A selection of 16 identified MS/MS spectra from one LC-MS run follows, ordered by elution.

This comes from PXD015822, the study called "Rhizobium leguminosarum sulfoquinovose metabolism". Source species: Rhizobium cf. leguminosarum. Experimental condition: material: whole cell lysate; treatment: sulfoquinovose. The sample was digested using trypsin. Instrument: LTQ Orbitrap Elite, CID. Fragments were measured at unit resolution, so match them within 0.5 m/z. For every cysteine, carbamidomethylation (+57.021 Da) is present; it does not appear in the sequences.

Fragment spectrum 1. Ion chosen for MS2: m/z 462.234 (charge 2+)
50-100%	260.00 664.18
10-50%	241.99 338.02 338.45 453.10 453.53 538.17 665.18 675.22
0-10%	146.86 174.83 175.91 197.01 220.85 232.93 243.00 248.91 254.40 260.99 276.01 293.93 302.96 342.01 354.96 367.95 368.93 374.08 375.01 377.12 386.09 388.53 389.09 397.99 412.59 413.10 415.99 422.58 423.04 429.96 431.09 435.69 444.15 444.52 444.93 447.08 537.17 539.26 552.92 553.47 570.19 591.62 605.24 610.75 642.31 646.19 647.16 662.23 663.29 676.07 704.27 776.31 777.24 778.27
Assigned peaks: 241.99 (y2-H2O+) | 260.00 (y2+) | 338.02 (y5++) | 386.09 (b3+) | 453.10 (parent-H2O++) | 538.17 (y4+) | 539.26 (y4+ isotope) | 646.19 (b5-H2O+) | 647.16 (b5-H2O+ isotope) | 664.18 (b5+) | 665.18 (b5+ isotope) | 675.22 (y5+) | 676.07 (y5+ isotope) | 776.31 (y6+) | 777.24 (b6+) | 778.27 (b6+ isotope)
Interpretation: FTHYDLK 0.99
Calculated mass: 922.4549 Da; Intensity explained: 63%; Measured neutral mass: 922.453 Da

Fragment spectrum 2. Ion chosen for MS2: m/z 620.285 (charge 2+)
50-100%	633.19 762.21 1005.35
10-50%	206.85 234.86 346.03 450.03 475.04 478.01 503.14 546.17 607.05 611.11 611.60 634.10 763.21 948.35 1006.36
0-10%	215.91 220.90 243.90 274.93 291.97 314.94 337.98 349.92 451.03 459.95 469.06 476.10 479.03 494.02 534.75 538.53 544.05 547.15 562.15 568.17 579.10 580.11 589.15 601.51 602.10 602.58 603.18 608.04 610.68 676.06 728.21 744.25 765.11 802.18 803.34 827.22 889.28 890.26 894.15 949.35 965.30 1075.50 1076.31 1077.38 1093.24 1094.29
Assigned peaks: 206.85 (a2+) | 234.86 (b2+) | 291.97 (b3+) | 346.03 (y3+) | 450.03 (a4+) | 459.95 (b4-H2O+) | 475.04 (y4+) | 476.10 (y4+ isotope) | 478.01 (b4+) | 479.03 (b4+ isotope) | 503.14 (y9++) | 546.17 (y5+) | 547.15 (y5+ isotope) | 579.10 (a5+) | 589.15 (b5-H2O+) | 607.05 (b5+) | 608.04 (b5+ isotope) | 611.11 (parent-H2O++) | 633.19 (y6+) | 634.10 (y6+ isotope) | 676.06 (b6-H2O+) | 744.25 (y7-H2O+) | 762.21 (y7+) | 763.21 (y7+ isotope) | 765.11 (b7+) | 894.15 (b8+) | 948.35 (y8+) | 949.35 (y8+ isotope) | 965.30 (b9+) | 1005.35 (y9+) | 1006.36 (y9+ isotope) | 1076.31 (y10+) | 1077.38 (y10+ isotope) | 1093.24 (b10+) | 1094.29 (b10+ isotope)
Interpretation: YAGWESAEAQK 0.99
Calculated mass: 1238.5568 Da; Intensity explained: 81%; Measured neutral mass: 1238.555 Da

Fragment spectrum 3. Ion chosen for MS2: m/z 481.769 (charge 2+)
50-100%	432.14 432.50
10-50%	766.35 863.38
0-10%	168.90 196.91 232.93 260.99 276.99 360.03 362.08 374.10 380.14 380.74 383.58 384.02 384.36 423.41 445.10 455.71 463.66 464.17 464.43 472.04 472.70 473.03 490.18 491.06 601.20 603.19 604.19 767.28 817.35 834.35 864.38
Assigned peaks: 168.90 (a2+) | 196.91 (b2+) | 260.99 (y2+) | 360.03 (b3+) | 362.08 (y3+) | 383.58 (y6++) | 432.14 (y7++) | 445.10 (a4+) | 472.04 (y4-H2O+) | 472.70 (parent-H2O++) | 490.18 (y4+) | 491.06 (y4+ isotope) | 601.20 (b5+) | 603.19 (y5+) | 604.19 (y5+ isotope) | 766.35 (y6+) | 767.28 (y6+ isotope) | 863.38 (y7+) | 864.38 (y7+ isotope)
Interpretation: VPYLQTNK 0.99
Calculated mass: 961.5233 Da; Intensity explained: 70%; Measured neutral mass: 961.523 Da

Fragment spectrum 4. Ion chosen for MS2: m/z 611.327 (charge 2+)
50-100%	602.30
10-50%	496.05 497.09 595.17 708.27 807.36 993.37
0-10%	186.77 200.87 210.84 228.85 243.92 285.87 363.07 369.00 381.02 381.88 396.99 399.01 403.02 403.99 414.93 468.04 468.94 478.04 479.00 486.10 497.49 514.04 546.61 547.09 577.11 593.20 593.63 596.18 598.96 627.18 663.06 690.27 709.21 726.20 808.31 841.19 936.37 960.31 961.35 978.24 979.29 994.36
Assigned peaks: 228.85 (b2+) | 243.92 (y2+) | 285.87 (b3+) | 381.02 (y3+) | 381.88 (y3+ isotope) | 396.99 (b4-H2O+) | 496.05 (y4+) | 514.04 (b5+) | 546.61 (y10++) | 595.17 (y5+) | 596.18 (y5+ isotope) | 602.30 (parent-H2O++) | 708.27 (y6+) | 709.21 (y6+ isotope) | 807.36 (y7+) | 808.31 (y7+ isotope) | 960.31 (b9-H2O+) | 961.35 (b9-H2O+ isotope) | 978.24 (b9+) | 979.29 (b9+ isotope) | 993.37 (y9+) | 994.36 (y9+ isotope)
Interpretation: EVGEVLVDHPK 0.99
Calculated mass: 1220.6401 Da; Intensity explained: 77%; Measured neutral mass: 1220.639 Da

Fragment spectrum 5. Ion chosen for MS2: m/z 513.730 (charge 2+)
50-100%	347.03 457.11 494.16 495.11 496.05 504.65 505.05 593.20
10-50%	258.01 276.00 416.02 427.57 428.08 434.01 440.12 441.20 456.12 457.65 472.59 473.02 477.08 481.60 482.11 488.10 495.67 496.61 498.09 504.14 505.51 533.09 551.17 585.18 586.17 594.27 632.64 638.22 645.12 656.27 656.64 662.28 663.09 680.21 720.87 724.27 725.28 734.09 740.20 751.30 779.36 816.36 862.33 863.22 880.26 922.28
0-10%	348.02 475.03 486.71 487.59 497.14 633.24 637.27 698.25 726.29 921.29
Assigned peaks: 258.01 (y2-H2O+) | 276.00 (y2+) | 347.03 (y3+) | 416.02 (b4-H2O+) | 427.57 (y7++) | 434.01 (b4+) | 456.12 (y8++) | 477.08 (y4-NH3+) | 494.16 (y4+) | 504.65 (parent-H2O++) | 533.09 (b5+) | 593.20 (y5+) | 594.27 (y5+ isotope) | 663.09 (b6-NH3+) | 680.21 (b6+) | 740.20 (y6+) | 751.30 (b7+) | 862.33 (b8-H2O+) | 863.22 (b8-NH3+) | 880.26 (b8+)
Interpretation: DGNM[Oxidation]VFAEK 0.99
Calculated mass: 1025.4488 Da; Intensity explained: 40%; Measured neutral mass: 1025.445 Da

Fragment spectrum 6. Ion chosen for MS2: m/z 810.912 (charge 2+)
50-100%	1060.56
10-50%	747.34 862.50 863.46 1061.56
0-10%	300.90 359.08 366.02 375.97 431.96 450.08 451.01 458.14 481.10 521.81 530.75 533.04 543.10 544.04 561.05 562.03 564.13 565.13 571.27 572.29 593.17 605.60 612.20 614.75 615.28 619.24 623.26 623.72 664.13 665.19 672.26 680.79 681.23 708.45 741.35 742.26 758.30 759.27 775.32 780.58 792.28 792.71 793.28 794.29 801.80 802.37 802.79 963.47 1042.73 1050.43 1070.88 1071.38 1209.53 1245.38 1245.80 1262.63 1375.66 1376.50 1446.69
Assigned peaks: 375.97 (b3+) | 458.14 (y4+) | 530.75 (y10++) | 543.10 (b5-H2O+) | 561.05 (b5+) | 562.03 (b5+ isotope) | 571.27 (y5+) | 680.79 (y13++) | 708.45 (y6+) | 741.35 (b7-H2O+) | 759.27 (b7+) | 862.50 (y8+) | 863.46 (y8+ isotope) | 963.47 (y9+) | 1050.43 (b10+) | 1060.56 (y10+) | 1061.56 (y10+ isotope) | 1245.80 (y12+) | 1262.63 (b12+) | 1375.66 (b13+) | 1376.50 (b13+ isotope) | 1446.69 (b14+)
Interpretation: MEDGQPTPGHLVIAR 0.99
Calculated mass: 1619.8090 Da; Intensity explained: 59%; Measured neutral mass: 1619.809 Da

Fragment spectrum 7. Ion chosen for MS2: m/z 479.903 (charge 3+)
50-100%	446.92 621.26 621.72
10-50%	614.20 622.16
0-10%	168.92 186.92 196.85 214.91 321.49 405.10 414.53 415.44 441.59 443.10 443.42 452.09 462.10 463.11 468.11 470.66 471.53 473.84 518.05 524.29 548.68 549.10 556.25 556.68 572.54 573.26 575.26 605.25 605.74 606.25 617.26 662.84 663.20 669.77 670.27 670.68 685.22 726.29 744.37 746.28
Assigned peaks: 446.92 (y12+++) | 621.26 (y11++) | 669.77 (y12++)
Interpretation: VPPFDAAHEAPMR 0.95
Calculated mass: 1436.6871 Da; Intensity explained: 44%; Measured neutral mass: 1436.687 Da

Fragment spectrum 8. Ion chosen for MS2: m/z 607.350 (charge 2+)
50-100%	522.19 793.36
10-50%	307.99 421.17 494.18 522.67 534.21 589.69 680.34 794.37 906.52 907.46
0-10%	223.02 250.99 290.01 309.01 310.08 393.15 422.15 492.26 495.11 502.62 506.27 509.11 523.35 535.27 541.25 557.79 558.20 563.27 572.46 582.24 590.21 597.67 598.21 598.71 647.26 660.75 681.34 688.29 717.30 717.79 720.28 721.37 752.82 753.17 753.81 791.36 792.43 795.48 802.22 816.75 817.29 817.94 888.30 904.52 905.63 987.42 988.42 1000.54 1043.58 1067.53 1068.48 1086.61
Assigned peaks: 290.01 (b3-H2O+) | 307.99 (b3+) | 310.08 (y2+) | 393.15 (a4+) | 421.17 (b4+) | 422.15 (b4+ isotope) | 494.18 (y4+) | 495.11 (y4+ isotope) | 522.19 (y9++) | 534.21 (b5+) | 535.27 (b5+ isotope) | 558.20 (y10++) | 680.34 (y6+) | 681.34 (y6+ isotope) | 720.28 (b7+) | 721.37 (b7+ isotope) | 791.36 (b8+) | 792.43 (b8+ isotope) | 793.36 (y7+) | 794.37 (y7+ isotope) | 904.52 (b9+) | 905.63 (b9+ isotope) | 906.52 (y8+) | 907.46 (y8+ isotope) | 1043.58 (y9+) | 1067.53 (b10+) | 1068.48 (b10+ isotope)
Interpretation: VAHIIADAIYK 0.99
Calculated mass: 1212.6867 Da; Intensity explained: 71%; Measured neutral mass: 1212.685 Da

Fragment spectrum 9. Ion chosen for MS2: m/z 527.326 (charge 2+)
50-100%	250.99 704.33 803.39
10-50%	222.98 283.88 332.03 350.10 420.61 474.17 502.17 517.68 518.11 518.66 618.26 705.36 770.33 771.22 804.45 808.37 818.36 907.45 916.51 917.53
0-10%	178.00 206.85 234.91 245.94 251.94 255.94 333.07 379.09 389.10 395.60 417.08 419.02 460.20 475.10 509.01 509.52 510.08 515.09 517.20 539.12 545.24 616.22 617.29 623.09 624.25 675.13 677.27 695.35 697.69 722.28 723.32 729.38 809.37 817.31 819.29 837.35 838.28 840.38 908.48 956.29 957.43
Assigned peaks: 222.98 (a2+) | 250.99 (b2+) | 332.03 (b3-H2O+) | 350.10 (b3+) | 460.20 (y4+) | 518.11 (parent-H2O++) | 677.27 (b6-H2O+) | 695.35 (b6+) | 704.33 (y6+) | 705.36 (y6+ isotope) | 803.39 (y7+) | 804.45 (y7+ isotope) | 808.37 (b7+) | 809.37 (b7+ isotope) | 907.45 (b8+) | 908.48 (b8+ isotope) | 916.51 (y8+) | 917.53 (y8+ isotope)
Interpretation: HLVPFTIVK 0.99
Calculated mass: 1052.6383 Da; Intensity explained: 53%; Measured neutral mass: 1052.637 Da

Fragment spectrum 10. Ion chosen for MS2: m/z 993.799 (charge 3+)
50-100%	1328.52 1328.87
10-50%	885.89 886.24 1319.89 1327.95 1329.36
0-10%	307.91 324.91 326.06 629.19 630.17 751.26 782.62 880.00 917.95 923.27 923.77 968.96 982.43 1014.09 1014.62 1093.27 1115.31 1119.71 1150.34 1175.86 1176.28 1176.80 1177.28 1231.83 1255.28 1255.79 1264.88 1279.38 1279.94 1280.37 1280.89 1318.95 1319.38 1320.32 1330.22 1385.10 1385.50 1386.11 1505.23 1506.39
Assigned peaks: 629.19 (y6+) | 885.89 (y23+++) | 923.77 (y24+++) | 1176.28 (b20++) | 1279.94 (y22++) | 1319.38 (y23-H2O++) | 1319.89 (y23-NH3++) | 1328.52 (y23++)
Interpretation: NPIPPTMWSYNDAVQDDKYDPDAAKK 0.90
Calculated mass: 2978.3756 Da; Intensity explained: 41%; Measured neutral mass: 2978.375 Da

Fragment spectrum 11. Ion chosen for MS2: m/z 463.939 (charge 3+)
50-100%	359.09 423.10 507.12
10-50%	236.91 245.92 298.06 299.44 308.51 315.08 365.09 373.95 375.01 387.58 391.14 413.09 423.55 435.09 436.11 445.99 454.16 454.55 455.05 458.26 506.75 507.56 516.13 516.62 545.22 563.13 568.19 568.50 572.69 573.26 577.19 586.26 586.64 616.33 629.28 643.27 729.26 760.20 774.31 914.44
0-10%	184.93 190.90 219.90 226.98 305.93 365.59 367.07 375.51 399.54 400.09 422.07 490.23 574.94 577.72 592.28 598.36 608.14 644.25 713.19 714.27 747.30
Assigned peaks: 236.91 (b2+) | 245.92 (y2+) | 305.93 (a3+) | 308.51 (y6++) | 359.09 (y3+) | 387.58 (b7++) | 423.10 (b8++) | 458.26 (y4+) | 516.13 (b10++) | 545.22 (y5+) | 572.69 (b11++) | 577.19 (y11++) | 608.14 (b12++) | 616.33 (y6+) | 643.27 (b6+) | 644.25 (b6+ isotope) | 747.30 (y7+) | 774.31 (b7+)
Interpretation: VHPLPVMASVLAR 0.99
Calculated mass: 1388.7962 Da; Intensity explained: 37%; Measured neutral mass: 1388.795 Da

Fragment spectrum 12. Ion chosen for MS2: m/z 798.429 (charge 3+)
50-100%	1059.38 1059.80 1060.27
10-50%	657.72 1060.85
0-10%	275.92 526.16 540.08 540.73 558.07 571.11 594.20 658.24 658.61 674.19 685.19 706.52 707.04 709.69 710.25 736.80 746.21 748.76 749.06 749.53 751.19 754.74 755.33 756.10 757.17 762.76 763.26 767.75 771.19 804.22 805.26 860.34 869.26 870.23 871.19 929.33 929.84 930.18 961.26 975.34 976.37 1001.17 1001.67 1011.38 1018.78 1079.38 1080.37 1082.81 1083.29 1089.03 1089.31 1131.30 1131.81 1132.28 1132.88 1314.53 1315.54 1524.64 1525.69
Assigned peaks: 275.92 (b2+) | 540.08 (b9++) | 657.72 (y11++) | 674.19 (y6+) | 762.76 (y13++) | 869.26 (b7+) | 870.23 (b7+ isotope) | 929.33 (y16++) | 1059.80 (y18++) | 1314.53 (y11+) | 1315.54 (y11+ isotope) | 1524.64 (y13+) | 1525.69 (y13+ isotope)
Interpretation: FKPYPVHPLPEIDWSQQIAK 0.90
Calculated mass: 2392.2580 Da; Intensity explained: 36%; Measured neutral mass: 2392.265 Da

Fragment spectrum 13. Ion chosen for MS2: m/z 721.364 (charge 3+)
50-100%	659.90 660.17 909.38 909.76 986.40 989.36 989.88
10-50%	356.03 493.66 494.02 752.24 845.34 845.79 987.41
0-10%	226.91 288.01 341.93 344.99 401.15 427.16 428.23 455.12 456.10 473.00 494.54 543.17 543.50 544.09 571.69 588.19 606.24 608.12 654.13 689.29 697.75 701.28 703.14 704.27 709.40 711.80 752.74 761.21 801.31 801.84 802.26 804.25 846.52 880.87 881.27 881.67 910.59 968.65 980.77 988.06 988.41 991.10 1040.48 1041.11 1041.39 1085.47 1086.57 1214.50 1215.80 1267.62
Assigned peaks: 543.17 (b6-NH3+) | 660.17 (y18+++) | 752.24 (y13++) | 801.84 (y14++) | 845.34 (y15++) | 880.87 (y16++) | 909.38 (y17++) | 989.36 (y18++)
Interpretation: ALCGASVISEYLDETHGVLK 0.90
Calculated mass: 2161.0725 Da; Intensity explained: 37%; Measured neutral mass: 2161.070 Da

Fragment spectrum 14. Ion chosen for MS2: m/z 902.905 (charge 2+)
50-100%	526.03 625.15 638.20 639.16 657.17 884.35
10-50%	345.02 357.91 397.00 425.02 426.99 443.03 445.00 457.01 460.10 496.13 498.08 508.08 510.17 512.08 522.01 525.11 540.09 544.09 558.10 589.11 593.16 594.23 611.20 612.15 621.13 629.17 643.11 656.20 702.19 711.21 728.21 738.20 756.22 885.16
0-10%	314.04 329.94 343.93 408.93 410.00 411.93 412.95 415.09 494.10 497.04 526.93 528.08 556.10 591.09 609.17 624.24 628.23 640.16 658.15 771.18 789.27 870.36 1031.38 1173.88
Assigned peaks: 443.03 (y8++) | 457.01 (y3+) | 510.17 (b5+) | 593.16 (b6-H2O+) | 611.20 (b6+) | 756.22 (b7-H2O+) | 884.35 (y8+) | 885.16 (y8+ isotope) | 1031.38 (y9+)
Interpretation: SDGSYTYFAADVAYFK 0.90
Calculated mass: 1803.7992 Da; Intensity explained: 15%; Measured neutral mass: 1803.795 Da

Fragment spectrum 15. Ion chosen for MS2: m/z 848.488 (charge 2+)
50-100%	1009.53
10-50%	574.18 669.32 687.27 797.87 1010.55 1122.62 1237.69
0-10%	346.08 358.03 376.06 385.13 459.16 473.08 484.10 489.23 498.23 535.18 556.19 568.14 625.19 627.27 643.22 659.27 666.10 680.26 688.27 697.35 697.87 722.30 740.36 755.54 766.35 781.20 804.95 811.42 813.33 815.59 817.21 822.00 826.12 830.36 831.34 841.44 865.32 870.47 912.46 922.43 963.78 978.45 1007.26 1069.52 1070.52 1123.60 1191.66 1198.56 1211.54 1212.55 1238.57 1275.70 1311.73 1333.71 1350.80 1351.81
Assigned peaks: 346.08 (b3+) | 385.13 (y3+) | 459.16 (b4+) | 498.23 (y4+) | 556.19 (b5-H2O+) | 574.18 (b5+) | 627.27 (y5+) | 659.27 (a6+) | 669.32 (b6-H2O+) | 687.27 (b6+) | 688.27 (b6+ isotope) | 722.30 (y6-H2O+) | 740.36 (y6+) | 766.35 (b7-H2O+) | 797.87 (y14++) | 841.44 (y7+) | 912.46 (y8+) | 1009.53 (y9+) | 1010.55 (y9+ isotope) | 1069.52 (b10+) | 1070.52 (b10+ isotope) | 1122.62 (y10+) | 1123.60 (y10+ isotope) | 1198.56 (b11+) | 1237.69 (y11+) | 1238.57 (y11+ isotope) | 1311.73 (b12+) | 1333.71 (y12-NH3+) | 1350.80 (y12+) | 1351.81 (y12+ isotope)
Interpretation: TPFLDLPATLELPLR 0.99
Calculated mass: 1694.9607 Da; Intensity explained: 74%; Measured neutral mass: 1694.961 Da

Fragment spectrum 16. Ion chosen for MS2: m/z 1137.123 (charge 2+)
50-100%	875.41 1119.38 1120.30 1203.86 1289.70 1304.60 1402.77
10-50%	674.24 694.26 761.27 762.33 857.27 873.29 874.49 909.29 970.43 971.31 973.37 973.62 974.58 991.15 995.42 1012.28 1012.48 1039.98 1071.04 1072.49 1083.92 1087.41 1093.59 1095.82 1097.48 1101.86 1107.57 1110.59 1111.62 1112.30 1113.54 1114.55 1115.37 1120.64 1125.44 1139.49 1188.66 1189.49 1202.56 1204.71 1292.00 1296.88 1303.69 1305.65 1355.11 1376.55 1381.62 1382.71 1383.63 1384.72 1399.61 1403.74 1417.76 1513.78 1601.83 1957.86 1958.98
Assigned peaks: 674.24 (y6+) | 761.27 (y7+) | 762.33 (y7+ isotope) | 857.27 (b8+) | 874.49 (y8+) | 970.43 (b9+) | 971.31 (b9+ isotope) | 973.37 (y9+) | 1202.56 (y12+) | 1303.69 (y13+) | 1381.62 (b14-H2O+) | 1399.61 (b14+) | 1957.86 (y19+) | 1958.98 (y19+ isotope)
Interpretation: AMLEDIAILTAGTVISEDLGIK 0.90
Calculated mass: 2272.2236 Da; Intensity explained: 19%; Measured neutral mass: 2272.231 Da